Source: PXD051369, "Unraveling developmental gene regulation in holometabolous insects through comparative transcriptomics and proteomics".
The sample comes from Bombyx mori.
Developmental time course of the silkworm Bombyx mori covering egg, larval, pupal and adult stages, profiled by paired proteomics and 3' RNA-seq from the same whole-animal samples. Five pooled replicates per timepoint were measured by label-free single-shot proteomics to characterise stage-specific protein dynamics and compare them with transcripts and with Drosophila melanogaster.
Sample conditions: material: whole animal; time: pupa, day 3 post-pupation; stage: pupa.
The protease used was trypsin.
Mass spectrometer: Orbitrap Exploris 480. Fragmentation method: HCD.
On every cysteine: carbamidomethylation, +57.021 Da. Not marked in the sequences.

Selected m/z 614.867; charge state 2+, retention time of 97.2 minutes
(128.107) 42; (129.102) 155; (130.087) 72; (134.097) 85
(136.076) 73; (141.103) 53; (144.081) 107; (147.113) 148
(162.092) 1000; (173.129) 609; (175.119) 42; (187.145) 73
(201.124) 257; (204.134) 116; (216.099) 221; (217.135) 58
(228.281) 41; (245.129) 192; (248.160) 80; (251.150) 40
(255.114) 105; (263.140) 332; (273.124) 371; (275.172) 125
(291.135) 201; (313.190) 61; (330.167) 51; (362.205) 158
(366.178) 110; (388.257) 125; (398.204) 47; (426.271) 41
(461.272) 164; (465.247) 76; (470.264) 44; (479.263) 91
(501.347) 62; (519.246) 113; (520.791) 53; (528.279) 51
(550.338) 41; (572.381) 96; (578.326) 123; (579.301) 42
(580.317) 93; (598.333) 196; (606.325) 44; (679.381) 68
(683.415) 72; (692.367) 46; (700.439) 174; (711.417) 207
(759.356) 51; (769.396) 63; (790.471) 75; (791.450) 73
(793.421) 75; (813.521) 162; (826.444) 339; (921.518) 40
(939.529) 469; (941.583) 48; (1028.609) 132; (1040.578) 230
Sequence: SLSQIQAILAGK
Estimated confidence: near certain
Modifications: none; Elemental formula: C54H97N15O17; Monoisotopic mass: 1227.7187 Da; Share of listed intensity explained: 28%; Bond coverage: 10 of 11; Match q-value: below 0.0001; Protein match: Major facilitator superfamily (MFS) profile domain-containing protein (A0A8R2GD17); Residues: 489-500; Protein's organism: Bombyx mori
Peak identities:
mz,ion
147.113,y1
204.134,y2
275.172,y3
388.257,y4
501.347,y5
572.381,y6
700.439,y7
813.521,y8
941.583,y9
1028.609,y10
201.124,b2
129.102,y1-H2O
130.087,y1-NH3
683.415,y7-NH3
398.204,b4-H2O
173.129,a2
313.190,int. IQA
426.271,int. IQAI